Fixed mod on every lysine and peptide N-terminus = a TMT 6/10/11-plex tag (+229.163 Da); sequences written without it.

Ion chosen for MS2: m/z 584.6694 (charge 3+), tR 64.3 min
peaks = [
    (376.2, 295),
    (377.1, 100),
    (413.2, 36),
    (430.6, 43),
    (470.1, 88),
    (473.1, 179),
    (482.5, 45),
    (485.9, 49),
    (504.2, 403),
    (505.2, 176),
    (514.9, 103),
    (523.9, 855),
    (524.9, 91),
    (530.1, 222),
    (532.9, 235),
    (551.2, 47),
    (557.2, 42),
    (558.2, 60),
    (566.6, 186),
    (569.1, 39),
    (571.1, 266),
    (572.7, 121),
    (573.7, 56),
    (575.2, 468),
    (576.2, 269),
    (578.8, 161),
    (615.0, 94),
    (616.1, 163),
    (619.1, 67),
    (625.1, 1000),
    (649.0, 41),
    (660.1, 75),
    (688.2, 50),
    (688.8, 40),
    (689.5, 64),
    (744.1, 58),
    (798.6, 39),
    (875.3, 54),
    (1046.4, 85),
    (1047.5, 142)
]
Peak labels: 376.2 is y1 +K | 504.2 is y2 +Q | 575.2 is y3 +A | 430.6 is y6(2+) +ATL | 532.9 is b8(2+) | 625.1 is b10(2+) +LA | 557.2 is y3-H2O | 558.2 is y3-NH3 | 1046.4 is b8-H2O | 523.9 is b8-H2O(2+) | 578.8 is p-H2O(3+) | 505.2 is y2 M+1
Peptide: FPSTETATLAQK (firm)
Modified residues: only the fixed ones; Elemental formula: C73[13C]8H132N16[15N]2O24; Theoretical neutral mass: 1750.9871 Da; Matched intensity: 58%; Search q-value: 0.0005; Species: Homo sapiens; Neutral mass: 1750.986 Da; Order not fixed by the main ion series: F1-T6, A7-T8

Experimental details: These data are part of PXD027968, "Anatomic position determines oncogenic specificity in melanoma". Taxonomy: Homo sapiens. Peptides were produced with trypsin as the protease. Fragmentation: CID; instrument: Orbitrap Fusion Lumos. Low-resolution MS/MS; allow 0.5 m/z on fragment masses.